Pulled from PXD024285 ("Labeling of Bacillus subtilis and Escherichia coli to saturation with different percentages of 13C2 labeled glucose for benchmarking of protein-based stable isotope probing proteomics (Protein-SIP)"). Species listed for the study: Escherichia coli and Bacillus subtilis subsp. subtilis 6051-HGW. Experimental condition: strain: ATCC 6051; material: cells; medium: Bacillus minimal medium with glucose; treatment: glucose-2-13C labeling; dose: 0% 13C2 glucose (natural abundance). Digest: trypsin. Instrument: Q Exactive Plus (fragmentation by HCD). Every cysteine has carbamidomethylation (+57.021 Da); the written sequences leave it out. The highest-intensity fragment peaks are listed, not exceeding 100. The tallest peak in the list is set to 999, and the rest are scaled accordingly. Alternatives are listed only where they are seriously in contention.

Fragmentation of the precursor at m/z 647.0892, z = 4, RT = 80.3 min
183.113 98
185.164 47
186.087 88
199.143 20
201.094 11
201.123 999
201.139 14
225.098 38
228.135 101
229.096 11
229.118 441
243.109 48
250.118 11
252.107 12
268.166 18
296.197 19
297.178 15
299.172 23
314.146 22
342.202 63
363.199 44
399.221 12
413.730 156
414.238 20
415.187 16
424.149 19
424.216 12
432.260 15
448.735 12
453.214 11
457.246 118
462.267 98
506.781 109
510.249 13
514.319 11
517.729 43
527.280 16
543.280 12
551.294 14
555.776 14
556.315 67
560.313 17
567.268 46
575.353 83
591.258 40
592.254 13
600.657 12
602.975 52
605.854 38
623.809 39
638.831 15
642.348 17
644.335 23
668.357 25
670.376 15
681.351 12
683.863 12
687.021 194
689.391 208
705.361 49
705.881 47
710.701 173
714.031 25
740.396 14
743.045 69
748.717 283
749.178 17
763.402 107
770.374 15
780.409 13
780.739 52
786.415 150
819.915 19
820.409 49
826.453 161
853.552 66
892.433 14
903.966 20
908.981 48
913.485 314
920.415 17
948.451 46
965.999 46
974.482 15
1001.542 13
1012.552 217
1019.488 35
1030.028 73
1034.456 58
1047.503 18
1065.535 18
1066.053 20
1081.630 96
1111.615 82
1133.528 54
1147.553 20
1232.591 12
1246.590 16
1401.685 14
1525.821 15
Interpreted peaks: 363.199 (y3); 462.267 (y4); 575.353 (y5); 689.391 (y6); 826.453 (y7); 413.730 (y7(2+)); 913.485 (y8); 457.246 (y8(2+)); 1012.552 (y9); 506.781 (y9(2+)); 1111.615 (y10); 556.315 (y10(2+)); 605.854 (y11(2+)); 670.376 (y12(2+)); 705.881 (y13(2+)); 1525.821 (y14); 763.402 (y14(2+)); 908.981 (y16(2+)); 965.999 (y17(2+)); 644.335 (y17(3+)); 1030.028 (y19(2+)); 687.021 (y19(3+)); 1065.535 (y20(2+)); 710.701 (y20(3+)); 748.717 (y21(3+)); 786.415 (y22(3+)); 229.118 (b2); 342.202 (b3); 527.280 (b5); 1246.590 (b12); 623.809 (b12(2+)); 448.735 (y8-NH3(2+)); 510.249 (b5-NH3); 567.268 (b6-NH3); 201.123 (a2); 186.087 (NA internal); 199.143 (VV internal); 225.098 (SH internal); 228.135 (IN internal); 243.109 (NAG internal); 252.107 (HN internal); 299.172 (INA internal); 314.146 (NAGA internal); 399.221 (AEVV internal)
Putative peptide: DLINAGANYKDAEVVVSHNIVTSR
Match probability: 99%
Precursor error: +1.2 ppm | Intensity explained: 77% | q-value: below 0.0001 | Source protein: Putative cysteine protease YraA (yraA, O06006) | Position in protein: 129-152 | Observed mass: 2584.328 Da | Order not fixed by the main ion series: D1-L2, G6-A7, Y9-K10, T22-R24